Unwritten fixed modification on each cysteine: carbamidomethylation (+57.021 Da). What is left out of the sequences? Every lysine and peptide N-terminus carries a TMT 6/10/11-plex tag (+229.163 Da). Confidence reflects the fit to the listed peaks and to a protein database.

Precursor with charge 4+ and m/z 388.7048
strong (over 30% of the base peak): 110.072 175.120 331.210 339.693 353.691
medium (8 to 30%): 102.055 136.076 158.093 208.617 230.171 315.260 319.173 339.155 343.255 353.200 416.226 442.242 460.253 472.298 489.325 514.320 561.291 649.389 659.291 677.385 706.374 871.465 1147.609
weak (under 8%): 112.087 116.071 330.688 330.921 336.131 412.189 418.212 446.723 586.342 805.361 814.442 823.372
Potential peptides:
* GLGGYHGAGHPSGR 99%
Elemental formula: C64[13C]4H103N22[15N]O19
Monoisotopic mass: 1550.7905 Da
Precursor error: -0.3 ppm
Bond coverage: 7 of 13
Protein match: Polycystin-2 (PKD2, Q13563)
Position in protein: 140-153
Protein's organism: Homo sapiens
Neutral mass: 1550.790 Da
Residues whose order the peaks leave open: G1-G4, A8-H10, S12-G13
Fragment matches: 110.072 is imm H; 112.087 is imm R-NH3; 136.076 is imm Y; 158.093 is y1-NH3; 175.120 is y1; 208.617 is y4^2; 230.171 is tag ion; 319.173 is y3; 416.226 is y4; 514.320 is b4; 649.389 is a5; 677.385 is b5; 814.442 is b6; 871.465 is b7

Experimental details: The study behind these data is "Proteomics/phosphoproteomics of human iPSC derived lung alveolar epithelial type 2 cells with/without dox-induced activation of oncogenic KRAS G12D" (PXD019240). Organism(s): Homo sapiens. Tryptic digestion, TMT 10-plex labelling of eight samples, pooling, basic reversed-phase HPLC into 12 fractions; each fraction analysed directly for proteome and after phosphopeptide enrichment; HCD on Q Exactive HF-X; MaxQuant/Andromeda peak lists. Sample details: strain: iPSC line with NKX2-1 GFP and SFTPC tdTomato reporters; material: iPSC-derived alveolar epithelial type 2 cells; genotype: doxycycline-inducible KRAS G12D in AAVS1; extract: whole proteome; tmt mix: doxycycline vs vehicle. Cleaved with trypsin. These spectra were measured on Q Exactive HF-X. Where isotope peaks gave a fragment's charge, it was converted to its singly charged m/z.